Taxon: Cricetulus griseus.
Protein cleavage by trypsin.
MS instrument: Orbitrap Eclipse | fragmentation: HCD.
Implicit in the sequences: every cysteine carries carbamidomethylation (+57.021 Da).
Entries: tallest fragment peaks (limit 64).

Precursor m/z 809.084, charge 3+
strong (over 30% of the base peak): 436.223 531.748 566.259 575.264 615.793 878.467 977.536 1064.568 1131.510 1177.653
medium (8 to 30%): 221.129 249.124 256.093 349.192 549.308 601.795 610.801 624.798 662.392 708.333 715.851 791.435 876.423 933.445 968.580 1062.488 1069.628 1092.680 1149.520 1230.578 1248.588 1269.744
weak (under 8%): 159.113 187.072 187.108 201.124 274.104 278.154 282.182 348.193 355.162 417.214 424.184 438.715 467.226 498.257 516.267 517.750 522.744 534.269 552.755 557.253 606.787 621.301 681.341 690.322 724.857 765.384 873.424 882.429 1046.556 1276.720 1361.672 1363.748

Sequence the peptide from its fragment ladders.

Precursor m/z 809.084 at 3+ works out to 2424.230 Da neutral mass.

Series: y; read from: C-terminus; start: water plus a proton (19.018):
y2 278.154: +259.136 = a gap consistent with K + M
y3 349.192: +71.038 = A
y4 436.223: +87.031 = S
y5 549.308: +113.085 = L/I
y6 662.392: +113.084 = L/I
y7 791.435: +129.043 = E
y8 878.467: +87.032 = S
y9 977.536: +99.069 = V
y10 1064.568: +87.032 = S
y11 1177.653: +113.085 = L/I
y12 1276.720: +99.067 = V
y13 1363.748: +87.028 = S
Gap from the last y ion to MH+: 1061.49 = an unresolved gap

Reading the b ions from the N-terminus, with a proton (1.007) as the start:
b 534.269: +533.262 = an unresolved gap
b 621.301: +87.032 = S
b 708.333: +87.032 = S
b 876.423: +168.090 = a gap consistent with A + P
b 933.445: +57.022 = G
b 1062.488: +129.043 = E
b 1149.520: +87.032 = S
b 1248.588: +99.068 = V
b 1361.672: +113.084 = L/I

Putting the steps together: [533.262 Da]SS[168.090 Da]GESVLSVSELLSA[259.136 Da]. This is not a full sequence. L is written for L/I.

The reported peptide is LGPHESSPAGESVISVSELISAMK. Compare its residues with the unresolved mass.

533.262: LGPHE, 533.260 by calculation
168.090: PA, 168.090 by calculation
259.136: MK, 259.135 by calculation
The peptide's calculated mass is 2424.221 Da.

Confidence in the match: 0.99
Fragment ions: 566.26 = b12-H2O²⁺ | 1064.57 = y10 | 1177.65 = y11 | 878.47 = y8 | 575.26 = b12²⁺ | 615.79 = b13-H2O²⁺ | 1131.51 = b12-H2O | 977.54 = y9 | 436.22 = y4 | 531.75 = b11²⁺ | 1248.59 = b13 | 876.42 = b9 | 1062.49 = b11 | 1149.52 = b12 | 791.44 = y7 | 715.85 = b15-H2O²⁺ | 708.33 = b7 | 549.31 = y5 | 624.80 = b13²⁺ | 933.45 = b10 | 662.39 = y6 | 1230.58 = b13-H2O | 349.19 = y3 | 256.09 = GES-H2O internal | 278.15 = y2 | 681.34 = b14²⁺ | 467.23 = b10²⁺ | 724.86 = b15²⁺ | 690.32 = b7-H2O | 1276.72 = y12 | 187.11 = SV internal | 355.16 = PAGE internal | 438.72 = b9²⁺ | 1361.67 = b14 | 1363.75 = y13 | 765.38 = b16-H2O²⁺ | 159.11 = SV-CO internal | 201.12 = IS internal | 187.07 = GE internal | 1046.56 = y10-H2O | 534.27 = b5 | 274.10 = GES internal | 522.74 = b11-H2O²⁺ | 873.42 = b18-H2O²⁺ | 621.30 = b6 | 882.43 = b18²⁺